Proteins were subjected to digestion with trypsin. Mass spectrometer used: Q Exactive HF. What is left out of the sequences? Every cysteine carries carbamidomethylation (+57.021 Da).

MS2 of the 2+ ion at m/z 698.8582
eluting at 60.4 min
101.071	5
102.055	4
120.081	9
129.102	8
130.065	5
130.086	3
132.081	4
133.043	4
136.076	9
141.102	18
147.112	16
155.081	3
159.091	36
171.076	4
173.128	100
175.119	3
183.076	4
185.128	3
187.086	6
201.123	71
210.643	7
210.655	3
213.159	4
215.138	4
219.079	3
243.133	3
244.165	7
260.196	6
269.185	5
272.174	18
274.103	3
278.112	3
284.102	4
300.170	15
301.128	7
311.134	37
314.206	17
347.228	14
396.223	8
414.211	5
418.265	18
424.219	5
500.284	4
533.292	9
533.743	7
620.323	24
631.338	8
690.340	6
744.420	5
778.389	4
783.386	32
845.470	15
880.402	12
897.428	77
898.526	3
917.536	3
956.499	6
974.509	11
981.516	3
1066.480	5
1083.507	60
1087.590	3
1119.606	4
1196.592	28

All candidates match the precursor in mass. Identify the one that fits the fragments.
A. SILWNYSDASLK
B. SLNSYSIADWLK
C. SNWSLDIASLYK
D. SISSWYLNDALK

Choose A, SILWNYSDASLK. b and y ions matched to peaks: 13 for A, 4 for B, 1 for C and 5 for D.

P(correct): 0.99
Peak assignments: 147.112 [y1+]; 260.196 [y2+]; 347.228 [y3+]; 418.265 [y4+]; 533.292 [y5+]; 620.323 [y6+]; 783.386 [y7+]; 897.428 [y8+]; 1083.507 [y9+]; 1196.592 [y10+]; 201.123 [b2+]; 314.206 [b3+]; 500.284 [b4+]; 129.102 [y1-H2O+]; 130.086 [y1-NH3+]; 880.402 [y8-NH3+]; 1066.480 [y9-NH3+]; 533.743 [y9-NH3++]; 173.128 [a2+]; 690.340 [precursor-NH3++]; 272.174 [LW-CO internal]; 274.103 [SDA internal]; 278.112 [NY internal]; 300.170 [LW internal]; 301.128 [WN internal]; 414.211 [LWN internal]; 136.076 [Imm-Y]; 159.091 [Imm-W]